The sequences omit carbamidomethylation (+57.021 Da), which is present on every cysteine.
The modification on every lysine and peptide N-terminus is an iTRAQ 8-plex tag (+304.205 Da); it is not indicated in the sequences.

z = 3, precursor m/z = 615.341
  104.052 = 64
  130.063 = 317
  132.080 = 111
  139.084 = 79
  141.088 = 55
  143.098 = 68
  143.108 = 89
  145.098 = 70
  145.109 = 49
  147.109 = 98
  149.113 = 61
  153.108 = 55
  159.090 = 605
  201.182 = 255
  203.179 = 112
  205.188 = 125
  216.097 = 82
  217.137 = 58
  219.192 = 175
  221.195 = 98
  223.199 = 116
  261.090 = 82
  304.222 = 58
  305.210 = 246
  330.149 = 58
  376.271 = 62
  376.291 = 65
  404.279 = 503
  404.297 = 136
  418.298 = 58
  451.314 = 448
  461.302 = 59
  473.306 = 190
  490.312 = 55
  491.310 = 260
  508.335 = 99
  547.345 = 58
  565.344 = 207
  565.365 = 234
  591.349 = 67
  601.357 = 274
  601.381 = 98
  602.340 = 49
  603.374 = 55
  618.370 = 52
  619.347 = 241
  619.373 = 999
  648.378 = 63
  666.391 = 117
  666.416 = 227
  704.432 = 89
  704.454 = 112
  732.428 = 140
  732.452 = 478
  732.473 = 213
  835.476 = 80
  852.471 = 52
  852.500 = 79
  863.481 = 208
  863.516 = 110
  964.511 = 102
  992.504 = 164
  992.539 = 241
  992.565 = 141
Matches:
#1 VSQLMEWTNK (confidence 0.99)
PTMs: only the fixed ones
Formula: C68[13C]14H134N20[15N]2O23S
Theoretical neutral mass: 1843.0123 Da
Matched intensity: 56%
Bonds covered: 9 of 9
From protein: Dolichyl-diphosphooligosaccharide--protein glycosyltransferase subunit MAGT1 (MAGT1, A0ABI7VSW2)
Protein positions: 41-50
Observed mass: 1843.001 Da
Peak identities: 619.373: b3; 159.090: W immonium; 404.279: b1; 732.452: b4; 451.314: y1; 601.357: b3-18; 491.310: b2; 305.210: intact tag; 992.539: b6; 565.365: y2; 666.416: y3; 863.481: b5; 473.306: b2-18; 704.454: a4; 964.511: y5-17; 216.097: int(SQ); 261.090: int(ME); 835.476: y4-17; 852.500: y4; 376.291: a1; 104.052: M immonium; 547.345: y2-18; 602.340: b3-17

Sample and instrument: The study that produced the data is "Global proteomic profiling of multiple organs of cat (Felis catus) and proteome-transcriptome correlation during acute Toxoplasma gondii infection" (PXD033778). The biological source of the sample is Felis catus. Experimental condition: time: 7 days post-infection. The proteins underwent trypsin digestion. Note that the instrument was TripleTOF 5600.